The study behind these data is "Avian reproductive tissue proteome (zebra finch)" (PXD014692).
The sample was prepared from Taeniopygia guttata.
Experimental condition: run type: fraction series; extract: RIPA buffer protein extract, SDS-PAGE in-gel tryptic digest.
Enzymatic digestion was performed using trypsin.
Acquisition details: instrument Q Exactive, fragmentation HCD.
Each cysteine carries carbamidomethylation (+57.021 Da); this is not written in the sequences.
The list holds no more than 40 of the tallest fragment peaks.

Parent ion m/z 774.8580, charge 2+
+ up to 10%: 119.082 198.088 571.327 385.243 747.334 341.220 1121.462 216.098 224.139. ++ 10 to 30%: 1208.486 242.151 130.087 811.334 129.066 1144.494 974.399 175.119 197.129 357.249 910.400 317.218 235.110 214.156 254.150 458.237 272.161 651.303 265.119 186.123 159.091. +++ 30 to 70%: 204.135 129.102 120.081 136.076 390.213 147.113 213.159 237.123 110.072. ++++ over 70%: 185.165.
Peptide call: VLQSFYCLM[+15.9949]EDK
Probability: 99%
Molecular formula: C68H105N15O22S2; Source protein: dTMP kinase (DTYMK, A0A674H3H3); Organism: Taeniopygia guttata; Observed mass: 1547.701 Da; Residues the ladder does not order: V1-L2, L8-D11
Labelled peaks:
147.113  y(1)
651.303  y(5)
811.334  y(6)
974.399  y(7)
1121.462  y(8)
1208.486  y(9)
213.159  b(2)
341.220  b(3)
129.102  y(1)-18
130.087  y(1)-17
747.334  y(6)-64
910.400  y(7)-64
1144.494  y(9)-64
185.165  a(2)
198.088  int. QS-18
214.156  int. LQ-28
216.098  int. QS
235.110  int. SF
242.151  int. LQ
120.081  F immonium
136.076  Y immonium